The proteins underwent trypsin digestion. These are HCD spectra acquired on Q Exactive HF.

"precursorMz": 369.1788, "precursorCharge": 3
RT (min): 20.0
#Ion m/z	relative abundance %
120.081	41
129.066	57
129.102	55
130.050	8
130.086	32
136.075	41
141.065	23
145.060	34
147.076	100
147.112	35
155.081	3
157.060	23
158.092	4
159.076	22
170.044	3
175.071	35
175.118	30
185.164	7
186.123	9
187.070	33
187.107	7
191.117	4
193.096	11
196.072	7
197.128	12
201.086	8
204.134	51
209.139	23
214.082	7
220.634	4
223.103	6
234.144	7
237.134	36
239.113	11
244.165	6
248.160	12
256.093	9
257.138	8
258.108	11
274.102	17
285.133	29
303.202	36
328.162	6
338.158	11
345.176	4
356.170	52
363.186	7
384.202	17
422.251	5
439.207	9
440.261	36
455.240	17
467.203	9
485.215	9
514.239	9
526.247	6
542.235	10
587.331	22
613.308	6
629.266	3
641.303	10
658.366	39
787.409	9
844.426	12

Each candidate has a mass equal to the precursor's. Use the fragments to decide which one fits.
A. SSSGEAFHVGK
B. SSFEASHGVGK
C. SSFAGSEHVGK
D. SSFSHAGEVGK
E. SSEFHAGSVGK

SSSGEAFHVGK, option A. Matched b and y ions stand at 10 for A, 4 for B, 6 for C, 4 for D and 4 for E.

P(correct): 99%
Peaks accounted for: F immonium = 120.081, y1-18 = 129.102, y1-17 = 130.086, a2 = 147.076, y1 = 147.112, b2-18 = 157.060, b2 = 175.071, y2-18 = 186.123, y2-17 = 187.107, y2 = 204.134, y4^2 = 220.634, int(SGE-18) = 256.093, int(GEA) = 258.108, int(SGE) = 274.102, y3 = 303.202, int(AFH) = 356.170, int(FHV) = 384.202, y4-18 = 422.251, y4 = 440.261, int(AFHV) = 455.240, int(EAFH) = 485.215, y5 = 587.331, y6 = 658.366, y7 = 787.409, y8 = 844.426